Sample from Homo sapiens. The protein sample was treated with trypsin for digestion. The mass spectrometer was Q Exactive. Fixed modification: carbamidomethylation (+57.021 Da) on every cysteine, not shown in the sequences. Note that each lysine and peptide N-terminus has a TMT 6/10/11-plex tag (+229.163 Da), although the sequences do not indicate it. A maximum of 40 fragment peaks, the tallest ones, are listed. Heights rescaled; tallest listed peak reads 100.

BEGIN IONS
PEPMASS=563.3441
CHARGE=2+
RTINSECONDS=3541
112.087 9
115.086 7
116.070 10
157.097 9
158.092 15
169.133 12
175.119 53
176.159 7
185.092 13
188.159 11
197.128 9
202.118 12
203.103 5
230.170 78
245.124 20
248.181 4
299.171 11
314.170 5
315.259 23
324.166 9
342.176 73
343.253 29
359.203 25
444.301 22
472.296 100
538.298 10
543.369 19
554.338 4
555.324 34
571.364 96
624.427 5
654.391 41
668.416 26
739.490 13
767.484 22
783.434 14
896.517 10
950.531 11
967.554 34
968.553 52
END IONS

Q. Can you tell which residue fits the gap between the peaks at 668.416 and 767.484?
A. Gap 99.068: valine (V), residue mass 99.068.

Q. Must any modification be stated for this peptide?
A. No reportable modification.

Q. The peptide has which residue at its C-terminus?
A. That is arginine (R).

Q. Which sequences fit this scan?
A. LEVPVPSR
Posterior probability: 99%

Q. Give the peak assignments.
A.
112.087 → R-NH3 immonium
157.097 → PS-CO internal
158.092 → y1-NH3+
169.133 → VP-CO internal
175.119 → y1+
185.092 → PS internal
197.128 → VP internal
230.170 → whole tag
245.124 → y2-NH3+
315.259 → a1+
342.176 → y3-NH3+
343.253 → b1+
359.203 → y3+
444.301 → a2+
472.296 → b2+
538.298 → y5-NH3+
543.369 → a3+
554.338 → precursor-H2O++
555.324 → y5+
571.364 → b3+
654.391 → y6+
668.416 → b4+
739.490 → a5+
767.484 → b5+
783.434 → y7+